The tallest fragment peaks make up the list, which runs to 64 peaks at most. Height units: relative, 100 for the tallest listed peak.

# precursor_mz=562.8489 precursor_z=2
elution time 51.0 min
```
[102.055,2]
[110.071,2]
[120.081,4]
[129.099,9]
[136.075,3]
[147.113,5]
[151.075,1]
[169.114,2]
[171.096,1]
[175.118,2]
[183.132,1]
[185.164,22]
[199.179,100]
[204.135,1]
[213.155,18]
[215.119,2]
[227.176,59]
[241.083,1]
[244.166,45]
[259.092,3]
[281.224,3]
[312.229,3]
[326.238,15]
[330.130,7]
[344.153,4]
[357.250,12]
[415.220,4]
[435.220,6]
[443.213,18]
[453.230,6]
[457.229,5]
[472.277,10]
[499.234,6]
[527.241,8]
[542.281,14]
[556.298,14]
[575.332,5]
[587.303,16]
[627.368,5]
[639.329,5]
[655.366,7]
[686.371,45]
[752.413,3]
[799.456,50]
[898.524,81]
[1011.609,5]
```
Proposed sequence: LIVLVDDLPK
Estimated confidence: 99%
Mods: none
Elemental formula: C53H93N11O15
Precursor error: -1.8 ppm
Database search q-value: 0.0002
Observed mass: 1123.683 Da
Annotated peaks: 147.113: y1, 199.179: a2, 227.176: b2, 244.166: y2, 312.229: VLV internal, 330.130: VDD internal, 357.250: y3, 443.213: LVDD internal, 472.277: y4, 587.303: y5, 686.371: y6, 799.456: y7, 898.524: y8, 1011.609: y9

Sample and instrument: The enzyme used for digestion was trypsin.